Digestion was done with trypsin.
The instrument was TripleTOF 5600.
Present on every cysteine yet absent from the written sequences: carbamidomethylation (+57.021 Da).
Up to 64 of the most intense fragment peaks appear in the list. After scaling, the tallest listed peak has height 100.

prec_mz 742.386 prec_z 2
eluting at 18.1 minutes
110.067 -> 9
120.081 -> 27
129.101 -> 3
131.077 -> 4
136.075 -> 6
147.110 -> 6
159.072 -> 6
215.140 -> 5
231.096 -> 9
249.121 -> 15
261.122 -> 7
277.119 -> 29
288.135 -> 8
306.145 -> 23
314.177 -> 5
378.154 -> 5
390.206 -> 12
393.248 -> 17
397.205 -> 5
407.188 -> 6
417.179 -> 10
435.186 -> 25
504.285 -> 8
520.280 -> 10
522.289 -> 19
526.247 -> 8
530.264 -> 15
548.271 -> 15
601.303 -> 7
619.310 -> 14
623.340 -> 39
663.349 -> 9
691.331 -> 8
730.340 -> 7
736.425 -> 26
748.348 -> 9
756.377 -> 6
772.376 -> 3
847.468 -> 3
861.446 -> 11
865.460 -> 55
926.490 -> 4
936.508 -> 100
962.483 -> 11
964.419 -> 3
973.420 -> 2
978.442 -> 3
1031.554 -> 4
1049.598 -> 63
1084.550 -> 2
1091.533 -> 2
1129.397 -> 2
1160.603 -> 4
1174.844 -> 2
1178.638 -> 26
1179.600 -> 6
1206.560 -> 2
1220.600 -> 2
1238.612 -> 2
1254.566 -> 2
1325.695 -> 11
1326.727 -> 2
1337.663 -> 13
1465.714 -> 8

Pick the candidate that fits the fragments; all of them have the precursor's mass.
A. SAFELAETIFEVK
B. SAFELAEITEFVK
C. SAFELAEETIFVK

It is B, SAFELAEITEFVK.

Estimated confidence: 0.99
Explained peaks: 393.248 = y3 | 522.289 = y4 | 623.340 = y5 | 736.425 = y6 | 865.460 = y7 | 936.508 = y8 | 1049.598 = y9 | 1178.638 = y10 | 1325.695 = y11 | 663.349 = y11^2 | 306.145 = b3 | 435.186 = b4 | 548.271 = b5 | 619.310 = b6 | 748.348 = b7 | 861.446 = b8 | 962.483 = b9 | 1091.533 = b10 | 1238.612 = b11 | 1337.663 = b12 | 129.101 = y1-18 | 504.285 = y4-18 | 847.468 = y7-18 | 1160.603 = y10-18 | 288.135 = b3-18 | 417.179 = b4-18 | 530.264 = b5-18 | 601.303 = b6-18 | 730.340 = b7-18 | 1220.600 = b11-18 | 520.280 = a5 | 215.140 = int IT | 231.096 = int TE | 249.121 = int FE-28 | 277.119 = int FE | 120.081 = immonium F